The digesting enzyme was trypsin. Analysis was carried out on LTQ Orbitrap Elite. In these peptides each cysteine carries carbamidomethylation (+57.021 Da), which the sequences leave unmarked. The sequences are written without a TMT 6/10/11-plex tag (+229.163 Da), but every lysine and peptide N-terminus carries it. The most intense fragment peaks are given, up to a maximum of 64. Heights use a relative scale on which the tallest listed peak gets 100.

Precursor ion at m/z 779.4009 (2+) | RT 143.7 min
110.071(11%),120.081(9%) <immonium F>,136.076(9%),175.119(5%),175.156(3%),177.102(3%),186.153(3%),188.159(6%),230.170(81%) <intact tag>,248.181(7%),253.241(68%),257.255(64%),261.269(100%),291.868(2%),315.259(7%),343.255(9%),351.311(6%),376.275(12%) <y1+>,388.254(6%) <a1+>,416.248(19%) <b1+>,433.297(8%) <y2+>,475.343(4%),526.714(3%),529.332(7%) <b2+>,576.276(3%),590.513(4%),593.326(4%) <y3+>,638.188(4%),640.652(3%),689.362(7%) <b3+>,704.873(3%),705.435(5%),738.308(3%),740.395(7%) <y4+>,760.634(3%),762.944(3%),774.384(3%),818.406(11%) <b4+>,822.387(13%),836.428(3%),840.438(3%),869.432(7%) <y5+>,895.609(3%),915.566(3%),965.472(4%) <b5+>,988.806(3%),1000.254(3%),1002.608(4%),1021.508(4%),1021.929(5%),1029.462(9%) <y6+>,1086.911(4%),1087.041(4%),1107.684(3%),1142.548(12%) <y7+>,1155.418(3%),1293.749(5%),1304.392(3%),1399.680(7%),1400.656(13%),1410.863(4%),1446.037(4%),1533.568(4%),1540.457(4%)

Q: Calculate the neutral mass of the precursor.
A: Multiplying (m/z − 1.00728) by 2 gives a neutral mass of 1556.787 Da.

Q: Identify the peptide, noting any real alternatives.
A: WICEFCGK
Assignment confidence: 99%
Also possible: none in contention

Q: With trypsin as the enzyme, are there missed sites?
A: No missed sites.